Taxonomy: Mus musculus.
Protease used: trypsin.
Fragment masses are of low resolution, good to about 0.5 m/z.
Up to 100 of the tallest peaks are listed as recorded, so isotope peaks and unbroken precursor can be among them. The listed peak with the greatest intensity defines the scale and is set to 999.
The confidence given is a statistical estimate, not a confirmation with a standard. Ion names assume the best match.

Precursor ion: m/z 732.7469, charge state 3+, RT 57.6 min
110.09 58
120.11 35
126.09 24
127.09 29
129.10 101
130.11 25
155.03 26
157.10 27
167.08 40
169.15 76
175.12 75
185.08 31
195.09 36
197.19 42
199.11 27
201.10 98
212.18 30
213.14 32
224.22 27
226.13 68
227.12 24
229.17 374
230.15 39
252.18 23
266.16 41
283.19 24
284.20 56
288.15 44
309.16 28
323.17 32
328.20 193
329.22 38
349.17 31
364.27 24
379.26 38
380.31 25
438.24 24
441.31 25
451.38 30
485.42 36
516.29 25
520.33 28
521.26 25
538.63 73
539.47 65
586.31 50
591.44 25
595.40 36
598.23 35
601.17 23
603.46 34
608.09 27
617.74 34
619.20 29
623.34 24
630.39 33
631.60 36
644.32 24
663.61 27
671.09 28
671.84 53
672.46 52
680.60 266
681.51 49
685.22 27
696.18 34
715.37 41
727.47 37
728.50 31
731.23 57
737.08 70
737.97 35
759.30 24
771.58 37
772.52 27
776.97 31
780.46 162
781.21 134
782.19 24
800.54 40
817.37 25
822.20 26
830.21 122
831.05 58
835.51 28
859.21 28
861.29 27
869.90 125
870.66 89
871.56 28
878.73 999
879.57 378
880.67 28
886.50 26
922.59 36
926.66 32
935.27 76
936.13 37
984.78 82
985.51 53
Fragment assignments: y1 at 175.12; y12²⁺ at 680.60; y14²⁺ at 780.46; y15²⁺ at 830.21; y16²⁺ at 878.73; y18²⁺ at 984.78; b2 at 229.17; b3 at 328.20; b4 at 441.31; a2 at 201.10; y16-H2O²⁺ or y16-NH3²⁺ at 869.90; imm(H) at 110.09
Call: VEVLPVSLPGEHGQRLPVNR [99%]
PTMs: none; Calculated monoisotopic mass: 2195.2175 Da; Error: +0.6 ppm; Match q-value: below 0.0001; Protein's organism: Mus musculus; Residues whose order the peaks leave open: V1-E2, S7-L8, P9-N19